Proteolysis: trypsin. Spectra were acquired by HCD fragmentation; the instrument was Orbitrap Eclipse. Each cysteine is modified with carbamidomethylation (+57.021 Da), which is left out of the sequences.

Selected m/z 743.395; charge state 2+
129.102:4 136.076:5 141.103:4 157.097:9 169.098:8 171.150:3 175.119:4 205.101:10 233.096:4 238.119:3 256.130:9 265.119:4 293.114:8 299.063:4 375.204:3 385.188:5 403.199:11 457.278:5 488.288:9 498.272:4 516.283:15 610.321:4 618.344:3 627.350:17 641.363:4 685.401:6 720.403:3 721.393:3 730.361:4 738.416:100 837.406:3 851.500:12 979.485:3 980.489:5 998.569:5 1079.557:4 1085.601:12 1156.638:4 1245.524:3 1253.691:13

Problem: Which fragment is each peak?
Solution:
y4 457.28
y6 +PS 641.36
y7 +P 738.42
y8 +L 851.50
y9 +F 998.57
y10 +S 1085.60
y11 +A 1156.64
y12 +P 1253.69
y12++ 627.35
b2 +TM 233.10
y1-H2O 129.10
y7-H2O 720.40
y7-NH3 721.39
y12-H2O++ 618.34
b7-H2O 730.36
a2 205.10
internal PA-CO 141.10
internal PA 169.10
internal PAS-H2O 238.12
internal PAS 256.13
internal PASF 403.20
internal PASFL 516.28

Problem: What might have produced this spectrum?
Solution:
  TMPASFLPPSPVNK | confident, 99%